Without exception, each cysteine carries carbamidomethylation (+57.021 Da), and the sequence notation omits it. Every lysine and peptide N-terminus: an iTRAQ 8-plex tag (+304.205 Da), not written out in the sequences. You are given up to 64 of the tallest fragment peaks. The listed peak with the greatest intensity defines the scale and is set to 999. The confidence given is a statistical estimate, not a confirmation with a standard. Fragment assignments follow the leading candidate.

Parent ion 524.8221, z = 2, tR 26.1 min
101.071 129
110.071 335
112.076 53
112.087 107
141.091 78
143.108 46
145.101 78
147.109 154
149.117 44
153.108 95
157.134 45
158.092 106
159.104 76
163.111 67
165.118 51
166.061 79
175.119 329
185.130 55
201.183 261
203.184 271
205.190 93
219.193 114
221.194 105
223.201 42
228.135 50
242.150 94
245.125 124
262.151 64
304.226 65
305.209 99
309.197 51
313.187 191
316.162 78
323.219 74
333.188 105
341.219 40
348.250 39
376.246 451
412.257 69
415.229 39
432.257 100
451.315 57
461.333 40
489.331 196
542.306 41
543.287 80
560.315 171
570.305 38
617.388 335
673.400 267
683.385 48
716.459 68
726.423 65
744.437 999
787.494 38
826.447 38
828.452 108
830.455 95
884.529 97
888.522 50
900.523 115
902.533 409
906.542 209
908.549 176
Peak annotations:
imm Q	101.071
imm R-NH3	112.087
y1-NH3	158.092
y1	175.119
y2-NH3	245.125
y2	262.151
y3-NH3	316.162
y3	333.188
int(IQV)	341.219
a1	348.250
b1	376.246
int(IQVA)	412.257
y4-NH3	415.229
y4	432.257
a2	461.333
b2	489.331
y5-H2O	542.306
y5-NH3	543.287
y5	560.315
b3	617.388
y6	673.400
b4	716.459
b5	787.494
Proposed peptides:
#1 AIQVASR	0.99
Modifications: only the fixed ones
Formula: C38[13C]7H81N14[15N]O13
Theoretical neutral mass: 1047.6343 Da
Precursor mass error: -4.5 ppm
Share of listed intensity explained: 36%
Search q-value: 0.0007
Observed mass: 1047.630 Da

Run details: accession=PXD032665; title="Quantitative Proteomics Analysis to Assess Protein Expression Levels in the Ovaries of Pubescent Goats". Source species: Capra hircus. enzyme=trypsin. Measurements were performed with Q Exactive HF as the instrument.